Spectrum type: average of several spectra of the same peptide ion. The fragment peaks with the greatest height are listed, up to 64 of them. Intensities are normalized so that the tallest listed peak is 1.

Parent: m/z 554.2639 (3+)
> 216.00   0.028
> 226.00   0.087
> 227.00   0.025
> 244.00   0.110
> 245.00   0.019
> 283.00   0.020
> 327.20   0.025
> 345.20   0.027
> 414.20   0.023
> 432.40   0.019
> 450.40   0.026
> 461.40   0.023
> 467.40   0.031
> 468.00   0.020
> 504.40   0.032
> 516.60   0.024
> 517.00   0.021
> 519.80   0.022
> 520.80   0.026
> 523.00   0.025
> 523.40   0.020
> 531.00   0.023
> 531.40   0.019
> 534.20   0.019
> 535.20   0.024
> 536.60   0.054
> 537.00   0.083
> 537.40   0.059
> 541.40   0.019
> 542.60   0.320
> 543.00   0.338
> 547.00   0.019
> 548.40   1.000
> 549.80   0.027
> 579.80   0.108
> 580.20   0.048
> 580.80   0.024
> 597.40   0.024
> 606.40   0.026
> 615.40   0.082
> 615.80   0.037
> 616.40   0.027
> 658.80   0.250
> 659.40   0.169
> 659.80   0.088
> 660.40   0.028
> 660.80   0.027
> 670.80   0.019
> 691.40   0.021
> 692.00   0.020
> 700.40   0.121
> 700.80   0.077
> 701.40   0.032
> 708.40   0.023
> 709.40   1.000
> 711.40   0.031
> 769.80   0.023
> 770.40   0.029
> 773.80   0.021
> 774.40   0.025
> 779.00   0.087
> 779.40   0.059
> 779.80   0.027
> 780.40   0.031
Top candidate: NETSATQHQTIESSK
Certainty: 99%
Runners-up: none
Modifications: none
Bonds covered: 4 of 14
Peak assignments: 579.80 (y(10)++), 615.40 (y(11)++), 658.80 (y(12)++), 709.40 (y(13)++), 244.00 (b(2)), 345.20 (b(3)), 700.40 (y(13)-H2O++), 226.00 (b(2)-H2O or y(4)++), 548.40 (precursor-H2O+++)

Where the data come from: The biological source of the sample is Danio rerio. The fragmentation method was CID. Fragment masses are of low resolution, good to about 0.5 m/z.